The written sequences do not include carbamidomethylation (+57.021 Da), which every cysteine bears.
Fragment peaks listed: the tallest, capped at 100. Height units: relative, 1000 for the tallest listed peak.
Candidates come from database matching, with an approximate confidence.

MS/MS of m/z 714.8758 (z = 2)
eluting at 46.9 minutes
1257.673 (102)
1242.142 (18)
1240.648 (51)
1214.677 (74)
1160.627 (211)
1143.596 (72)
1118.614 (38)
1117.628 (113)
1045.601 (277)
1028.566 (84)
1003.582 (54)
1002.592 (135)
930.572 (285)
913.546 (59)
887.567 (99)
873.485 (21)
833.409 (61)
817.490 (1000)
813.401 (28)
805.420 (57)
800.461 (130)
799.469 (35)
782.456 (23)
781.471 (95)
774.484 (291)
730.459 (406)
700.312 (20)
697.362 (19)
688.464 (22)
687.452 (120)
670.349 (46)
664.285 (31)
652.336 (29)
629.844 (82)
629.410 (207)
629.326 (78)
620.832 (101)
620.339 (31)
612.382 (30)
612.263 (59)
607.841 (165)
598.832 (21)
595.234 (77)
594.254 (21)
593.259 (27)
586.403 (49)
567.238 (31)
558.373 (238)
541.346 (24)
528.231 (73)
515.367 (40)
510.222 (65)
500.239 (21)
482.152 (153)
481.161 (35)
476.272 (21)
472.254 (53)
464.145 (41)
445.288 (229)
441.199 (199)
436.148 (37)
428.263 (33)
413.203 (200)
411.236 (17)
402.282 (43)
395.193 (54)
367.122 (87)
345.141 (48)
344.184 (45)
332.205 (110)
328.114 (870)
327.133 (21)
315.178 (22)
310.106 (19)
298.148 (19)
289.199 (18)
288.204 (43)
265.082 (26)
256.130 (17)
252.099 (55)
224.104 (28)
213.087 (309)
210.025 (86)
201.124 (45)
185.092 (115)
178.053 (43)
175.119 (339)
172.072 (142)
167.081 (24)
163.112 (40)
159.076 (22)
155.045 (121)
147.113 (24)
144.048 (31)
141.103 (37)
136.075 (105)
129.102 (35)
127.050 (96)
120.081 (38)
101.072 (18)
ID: GNPDDLSTAILR(+0.98)R
Conf.: moderate
Other possibilities: GNPDDLSTAILRR(+0.98), very weak
The doubt is over which residue is modified.
Observed mass: 1427.737 Da
Ions assigned, taking the likeliest candidate: 817.49 = y7 | 328.11 = internal-PDD | 730.46 = y6 | 175.12 = y1 | 213.09 = internal-PD | 930.57 = y8 | 1045.60 = y9 | 558.37 = y4 | 445.29 = y3 | 1160.63 = y10 | 629.41 = y5 | 441.20 = internal-PDDL | 482.15 = b5-NH3 | 172.07 = b2 | 800.46 = y7-NH3 | 155.05 = b2-NH3 | 185.09 = internal-PD-CO | 332.21 = y2 | 1257.67 = y11 | 620.83 = y11-NH3²⁺ | 367.12 = b4-NH3 | 1028.57 = y9-NH3 | 595.23 = b6-NH3 | 528.23 = internal-PDDLS | 1143.60 = y10-NH3 | 913.55 = y8-NH3 | 612.26 = b6 | 252.10 = b3-NH3 | 1240.65 = y11-NH3 | 201.12 = internal-LS | 428.26 = y3-NH3 | 620.34 = y11-H2O²⁺ | 612.38 = y5-NH3 | 541.35 = y4-NH3 | 315.18 = y2-NH3 | 594.25 = b6-H2O

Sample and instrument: Digest: trypsin. Spectra were acquired by HCD fragmentation; the instrument was Q Exactive.